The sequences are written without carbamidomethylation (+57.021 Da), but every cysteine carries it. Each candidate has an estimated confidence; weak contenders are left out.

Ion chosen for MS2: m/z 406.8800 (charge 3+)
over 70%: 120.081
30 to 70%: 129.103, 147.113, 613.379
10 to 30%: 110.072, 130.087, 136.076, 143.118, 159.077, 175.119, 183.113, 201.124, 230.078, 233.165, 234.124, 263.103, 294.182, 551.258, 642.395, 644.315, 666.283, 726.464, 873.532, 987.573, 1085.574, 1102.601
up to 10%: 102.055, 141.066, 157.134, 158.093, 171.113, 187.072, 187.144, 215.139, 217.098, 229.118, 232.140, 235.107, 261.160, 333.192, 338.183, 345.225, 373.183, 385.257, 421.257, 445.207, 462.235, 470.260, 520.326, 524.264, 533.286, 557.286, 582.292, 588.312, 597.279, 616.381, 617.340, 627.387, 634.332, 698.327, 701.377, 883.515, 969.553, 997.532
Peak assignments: 120.081 (imm(F)); 147.113 (y1); 129.103 (y1-H2O); 130.087 (y1-NH3); 644.315 (y5); 110.072 (imm(H)); 333.192 (y2); 445.207 (b4-NH3); 557.286 (y4); 462.235 (b4); 373.183 (b3-H2O)
Proposed peptide: KFDALSSHWK
Match confidence: near certain
Next best: none in contention
Modifications: none | Elemental formula: C57H83N15O15 | Monoisotopic mass: 1217.6193 Da | Precursor mass error: -0.9 ppm | Matched intensity: 33% | Source protein: Glycosylphosphatidylinositol (GPI) anchor, putative (Tb04.29M18.520, Q583K1) | Location: 332-341 | Taxon: Trypanosoma brucei

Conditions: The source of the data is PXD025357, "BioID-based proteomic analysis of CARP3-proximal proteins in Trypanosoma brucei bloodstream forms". Taxon: Trypanosoma brucei. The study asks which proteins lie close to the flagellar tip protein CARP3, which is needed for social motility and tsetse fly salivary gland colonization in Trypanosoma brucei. Proteolytic enzyme: trypsin. The spectra were recorded on Q Exactive. Fragment peaks have been charge-reduced to 1+ wherever their charge could be determined.